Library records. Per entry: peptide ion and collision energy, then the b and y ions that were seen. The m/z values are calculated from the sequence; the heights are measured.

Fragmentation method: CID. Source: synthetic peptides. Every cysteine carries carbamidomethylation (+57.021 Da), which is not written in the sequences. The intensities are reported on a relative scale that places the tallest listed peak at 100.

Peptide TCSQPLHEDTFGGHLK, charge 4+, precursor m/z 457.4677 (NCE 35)
147.113|2 y1+
171.104|1 y5+++
199.132|4 y3++
220.127|1 y6+++
227.642|4 y4++
256.153|11 y5++
260.197|5 y2+
262.086|26 b2+
329.687|14 y6++
349.118|2 b3+
380.211|11 y7++
380.853|8 y10+++
397.256|2 y3+
412.690|2 b7++
418.547|1 y11+++
437.725|8 y8++
450.898|23 y12+++
477.176|7 b4+
477.211|7 b8++
493.584|4 y13+++
502.246|4 y9++
511.299|69 y5+
523.225|100 b14+++
534.724|15 b9++
560.919|6 b15+++
570.775|27 y10++
574.229|3 b5+
585.248|39 b10++
627.317|2 y11++
658.367|7 y6+
658.782|7 b11++
675.844|76 y12++
687.293|2 b12++
687.313|2 b6+
715.804|1 b13++
739.873|1 y13++
759.415|2 y7+
783.389|1 y14++
784.333|2 b14++
824.372|1 b7+
840.875|1 b15++
874.442|1 y8+
953.415|1 b8+
1003.484|1 y9+
1068.442|1 b9+
1140.543|1 y10+

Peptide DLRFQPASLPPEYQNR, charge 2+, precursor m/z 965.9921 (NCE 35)
289.162|1 y2+
385.219|1 b3+
417.220|1 y3+
458.238|1 b8++
532.288|1 b4+
552.278|1 y9++
563.306|1 b10++
580.284|6 y4+
611.833|1 b11++
636.323|1 y11++
660.346|2 b5+
676.354|1 b12++
700.352|1 y12++
709.326|1 y5+
757.399|1 b6+
773.886|1 y13++
806.379|1 y6+
821.915|1 b14++
828.436|1 b7+
851.937|3 y14++
903.432|10 y7+
908.479|100 y15++
915.468|1 b8+
1016.516|1 y8+
1028.552|7 b9+
1103.548|1 y9+
1125.605|1 b10+
1174.585|1 y10+
1222.658|1 b11+
1271.638|6 y11+
1351.700|6 b12+
1399.696|1 y12+
1514.764|1 b13+
1546.765|2 y13+
1642.822|1 b14+
1756.865|1 b15+

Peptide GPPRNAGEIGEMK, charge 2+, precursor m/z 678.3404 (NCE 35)
252.134|1 b3+
278.153|31 y2+
297.161|1 b6++
390.193|1 b8++
407.196|2 y3+
408.235|5 b4+
446.735|5 b9++
464.217|26 y4+
475.246|2 b10++
522.278|6 b5+
539.767|16 b11++
577.301|40 y5+
593.315|10 b6+
601.303|9 y11++
605.288|8 b12++
649.830|7 y12++
650.337|15 b7+
706.344|4 y6+
763.365|9 y7+
779.379|64 b8+
834.403|5 y8+
892.464|40 b9+
948.445|7 y9+
949.485|18 b10+
1078.528|100 b11+
1104.547|5 y10+
1201.599|8 y11+
1209.568|34 b12+